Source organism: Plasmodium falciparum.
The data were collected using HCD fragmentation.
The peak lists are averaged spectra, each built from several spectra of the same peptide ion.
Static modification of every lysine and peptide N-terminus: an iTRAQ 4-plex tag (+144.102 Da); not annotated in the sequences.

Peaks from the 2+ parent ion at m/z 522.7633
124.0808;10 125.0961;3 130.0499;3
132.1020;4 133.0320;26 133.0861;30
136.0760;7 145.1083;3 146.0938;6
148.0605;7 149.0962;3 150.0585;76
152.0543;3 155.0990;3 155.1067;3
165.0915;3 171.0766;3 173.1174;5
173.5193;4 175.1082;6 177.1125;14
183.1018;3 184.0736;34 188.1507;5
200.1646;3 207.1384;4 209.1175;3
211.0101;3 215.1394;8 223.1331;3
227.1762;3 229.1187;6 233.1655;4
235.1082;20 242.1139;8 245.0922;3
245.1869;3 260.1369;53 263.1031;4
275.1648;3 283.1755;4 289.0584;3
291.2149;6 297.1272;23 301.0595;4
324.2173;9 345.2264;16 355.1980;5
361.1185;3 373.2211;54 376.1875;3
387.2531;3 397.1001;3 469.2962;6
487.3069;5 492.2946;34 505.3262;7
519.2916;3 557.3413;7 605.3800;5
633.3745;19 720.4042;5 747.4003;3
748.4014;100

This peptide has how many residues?
The peptide is 7 residues long.

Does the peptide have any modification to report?
No.

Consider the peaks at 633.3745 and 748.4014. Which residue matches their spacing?
That is a gap of 115.0269, so it matches aspartate (D) (residue mass 115.0269).

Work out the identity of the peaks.
748.4014 = b5, 150.0585 = y1, 373.2211 = b2, 260.1369 = b1, 492.2946 = a3, 297.1272 = y2, 235.1082 = internal DF-CO, 633.3745 = b4, 345.2264 = a2, 229.1187 = internal LD, 605.3800 = a4, 720.4042 = a5, 263.1031 = internal DF, 376.1875 = internal FLD, 145.1083 = cleaved tag

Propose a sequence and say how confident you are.
DIFLDFM
Certainty: 98%

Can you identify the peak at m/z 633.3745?
Identity of m/z 633.3745: b4 - the first 4 residues (DIFL), charge 1+.